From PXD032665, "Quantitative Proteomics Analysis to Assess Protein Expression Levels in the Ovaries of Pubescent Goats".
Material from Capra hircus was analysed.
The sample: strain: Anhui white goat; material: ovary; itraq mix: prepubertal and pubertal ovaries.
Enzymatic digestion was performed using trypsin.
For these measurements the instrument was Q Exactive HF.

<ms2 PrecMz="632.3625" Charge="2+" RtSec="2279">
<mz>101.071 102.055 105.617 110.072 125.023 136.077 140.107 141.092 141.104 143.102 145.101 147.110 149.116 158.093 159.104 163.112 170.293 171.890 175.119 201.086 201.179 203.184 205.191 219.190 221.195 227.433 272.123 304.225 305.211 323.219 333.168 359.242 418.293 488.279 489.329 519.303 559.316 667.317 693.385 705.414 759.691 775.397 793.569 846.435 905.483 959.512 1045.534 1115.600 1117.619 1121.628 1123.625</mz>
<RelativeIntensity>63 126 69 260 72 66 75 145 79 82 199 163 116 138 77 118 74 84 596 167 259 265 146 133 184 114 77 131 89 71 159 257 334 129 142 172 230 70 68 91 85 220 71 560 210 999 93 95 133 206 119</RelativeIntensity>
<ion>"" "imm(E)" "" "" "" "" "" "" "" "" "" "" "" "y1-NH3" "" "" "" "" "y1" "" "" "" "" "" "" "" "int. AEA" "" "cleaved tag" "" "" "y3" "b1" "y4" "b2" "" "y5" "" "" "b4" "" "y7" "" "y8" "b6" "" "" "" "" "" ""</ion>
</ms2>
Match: (+304.21)-LASEAEALR
Estimated confidence: very strong, 99%
Chemical formula: C47[13C]7H94N15[15N]O18; Mass error: -2.6 ppm; Intensity explained: 37%; Cleavages seen: 6 of 8; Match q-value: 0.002; Neutral mass: 1262.710 Da; Stretches of unproven order: S3-E4, A7-L8